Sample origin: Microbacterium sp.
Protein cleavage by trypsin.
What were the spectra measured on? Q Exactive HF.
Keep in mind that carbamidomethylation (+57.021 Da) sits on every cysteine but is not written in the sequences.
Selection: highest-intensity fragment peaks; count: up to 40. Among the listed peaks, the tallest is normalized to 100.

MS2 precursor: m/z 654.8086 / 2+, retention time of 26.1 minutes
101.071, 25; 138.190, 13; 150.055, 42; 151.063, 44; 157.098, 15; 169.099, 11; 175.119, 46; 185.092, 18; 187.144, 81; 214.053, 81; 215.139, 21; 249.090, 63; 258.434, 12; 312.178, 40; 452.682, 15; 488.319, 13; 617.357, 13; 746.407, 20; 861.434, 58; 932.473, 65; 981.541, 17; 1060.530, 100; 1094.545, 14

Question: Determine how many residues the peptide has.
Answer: 11 residues.

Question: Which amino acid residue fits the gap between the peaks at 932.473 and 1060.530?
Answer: The residue mass of glutamine (Q) is 128.059, which matches the gap of 128.057.

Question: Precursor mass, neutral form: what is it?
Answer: Mass (neutral) 1307.603 Da, computed as (m/z − 1.00728) × 2.

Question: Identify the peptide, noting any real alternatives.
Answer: TM(+15.99)QADEESIIR
Posterior probability: 99%

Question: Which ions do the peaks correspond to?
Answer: 101.071 (immonium Q); 175.119 (y1); 185.092 (b2-CH4SO); 249.090 (b2); 488.319 (y4); 617.357 (y5); 746.407 (y6); 861.434 (y7); 932.473 (y8); 1060.530 (y9)

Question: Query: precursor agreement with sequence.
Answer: Error in ppm: -0.1 (calculated m/z 654.8086).

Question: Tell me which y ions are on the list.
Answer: y1, y4, y5, y6, y7, y8 and y9.

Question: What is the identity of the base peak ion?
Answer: The signal at m/z 1060.530 is annotated y9: the last 9 residues (QADEESIIR), charge 1+.